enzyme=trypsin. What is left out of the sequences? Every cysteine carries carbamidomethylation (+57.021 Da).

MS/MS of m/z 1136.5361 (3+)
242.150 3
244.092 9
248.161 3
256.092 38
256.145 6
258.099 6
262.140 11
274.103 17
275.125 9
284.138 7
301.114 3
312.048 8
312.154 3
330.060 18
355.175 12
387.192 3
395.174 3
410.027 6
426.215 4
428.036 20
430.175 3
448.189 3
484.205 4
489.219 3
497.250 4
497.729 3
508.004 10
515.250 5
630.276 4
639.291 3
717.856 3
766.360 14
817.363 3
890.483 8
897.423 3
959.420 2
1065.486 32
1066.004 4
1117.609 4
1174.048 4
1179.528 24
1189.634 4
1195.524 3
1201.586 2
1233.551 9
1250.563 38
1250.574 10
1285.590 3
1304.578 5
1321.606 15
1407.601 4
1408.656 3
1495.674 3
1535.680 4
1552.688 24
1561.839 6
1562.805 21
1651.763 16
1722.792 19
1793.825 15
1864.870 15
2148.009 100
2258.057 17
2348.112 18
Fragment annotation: y2 (262.140), y12 (1195.524), y14 (1408.656), y15 (1495.674), y16 (1552.688), y17 (1651.763), y18 (1722.792), y19 (1793.825), y19^2 (897.423), y20 (1864.870), y22 (2148.009), y24^2 (1174.048), b3 (274.103), b4 (387.192), b6 (630.276), y8-H2O^2 (395.174), y16-NH3 (1535.680), y22-H2O^2 (1065.486), y22-NH3^2 (1066.004), y23-H2O (2258.057), b3-H2O (256.092), b5-NH3 (484.205), int AAV (242.150), int NE (244.092), int PW-CO (256.145), int PW (284.138), int NEG (301.114), int PWA (355.175), int PWAA (426.215), int PWAAA (497.250)
Ranked matches:
1. DSAINEGFNIAQPWAAAVGSGRPFSGNTGSADDK, 0.90
PTMs: none | Elemental formula: C146H219N43O52 | Calculated mass: 3406.5814 Da | Explained intensity: 57% | Backbone bonds with an ion: 14 of 33 | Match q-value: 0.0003 | Neutral mass: 3406.586 Da